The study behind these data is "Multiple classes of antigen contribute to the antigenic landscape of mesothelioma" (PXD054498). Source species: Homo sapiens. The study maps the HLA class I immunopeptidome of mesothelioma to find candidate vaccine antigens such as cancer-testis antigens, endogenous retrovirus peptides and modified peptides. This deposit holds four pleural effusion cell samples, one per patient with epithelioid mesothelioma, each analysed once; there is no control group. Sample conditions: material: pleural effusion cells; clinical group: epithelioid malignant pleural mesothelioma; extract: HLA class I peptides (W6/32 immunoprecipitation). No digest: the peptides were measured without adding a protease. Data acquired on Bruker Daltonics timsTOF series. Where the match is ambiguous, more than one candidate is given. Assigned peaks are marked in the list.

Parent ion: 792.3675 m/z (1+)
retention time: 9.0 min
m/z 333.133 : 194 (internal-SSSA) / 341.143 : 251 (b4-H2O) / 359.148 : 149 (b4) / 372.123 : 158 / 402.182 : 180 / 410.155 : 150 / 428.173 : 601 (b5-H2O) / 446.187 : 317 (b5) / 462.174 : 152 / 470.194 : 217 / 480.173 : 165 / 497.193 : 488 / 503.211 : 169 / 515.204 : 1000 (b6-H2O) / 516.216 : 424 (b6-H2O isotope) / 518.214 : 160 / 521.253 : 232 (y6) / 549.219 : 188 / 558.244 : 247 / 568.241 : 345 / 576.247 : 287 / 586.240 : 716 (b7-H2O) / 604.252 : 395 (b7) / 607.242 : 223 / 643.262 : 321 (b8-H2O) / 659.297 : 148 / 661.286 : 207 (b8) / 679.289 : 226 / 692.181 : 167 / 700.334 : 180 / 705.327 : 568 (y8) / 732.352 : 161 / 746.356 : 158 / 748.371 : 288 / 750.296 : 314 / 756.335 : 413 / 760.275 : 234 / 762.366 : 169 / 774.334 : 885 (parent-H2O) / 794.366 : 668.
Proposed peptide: SPSSSSAGL
Match confidence: possible
Next best: TQESSAGI [unlikely]; TEQSGTGI [unlikely]